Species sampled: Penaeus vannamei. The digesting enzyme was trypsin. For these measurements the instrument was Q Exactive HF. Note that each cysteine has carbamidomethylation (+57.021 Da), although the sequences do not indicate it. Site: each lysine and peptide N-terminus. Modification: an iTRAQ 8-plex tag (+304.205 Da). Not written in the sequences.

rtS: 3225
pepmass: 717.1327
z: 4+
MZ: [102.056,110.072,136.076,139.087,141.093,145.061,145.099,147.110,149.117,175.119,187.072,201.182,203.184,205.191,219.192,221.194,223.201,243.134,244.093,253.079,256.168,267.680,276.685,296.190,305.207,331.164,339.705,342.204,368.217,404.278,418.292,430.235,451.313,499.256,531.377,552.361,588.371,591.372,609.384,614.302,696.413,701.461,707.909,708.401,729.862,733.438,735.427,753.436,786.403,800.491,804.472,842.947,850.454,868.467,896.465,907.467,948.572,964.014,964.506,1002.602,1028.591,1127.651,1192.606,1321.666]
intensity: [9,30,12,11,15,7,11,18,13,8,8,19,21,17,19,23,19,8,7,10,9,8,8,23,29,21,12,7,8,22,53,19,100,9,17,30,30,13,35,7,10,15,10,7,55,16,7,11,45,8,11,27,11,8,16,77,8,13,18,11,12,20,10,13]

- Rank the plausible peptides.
  IISDACLDEHLLELADGSGTK (confident)

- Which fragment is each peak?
  451.313 is y1; 907.467 is b13^2+; 729.862 is b10^2+; 418.292 is b1; 786.403 is b11^2+; 609.384 is y3; 110.072 is Imm-H; 552.361 is y2; 842.947 is b12^2+; 296.190 is y3-H2O^2+; 964.506 is b6; 531.377 is b2; 733.438 is b4; 964.014 is b14^2+; 591.372 is y3-H2O; 1321.666 is b9; 339.705 is y4-H2O^2+; 804.472 is b5; 850.454 is y6-H2O; 753.436 is y5; 1192.606 is b8; 696.413 is y4; 102.056 is Imm-E; 267.680 is y2-H2O^2+; 868.467 is y6; 276.685 is y2^2+; 368.217 is y5-H2O^2+; 243.134 is int LE; 187.072 is int DA; 244.093 is int ADG; 735.427 is y5-H2O; 145.061 is int GS

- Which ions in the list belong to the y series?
  y1, y2, y3, y4, y5 and y6.

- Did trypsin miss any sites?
  None.

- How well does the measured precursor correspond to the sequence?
  The theoretical m/z is 717.1336, which gives an error of -1.2 ppm.

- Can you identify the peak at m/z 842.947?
  The peak at m/z 842.947 is b12^2+: the first 12 residues (IISDACLDEHLL), charge 2+.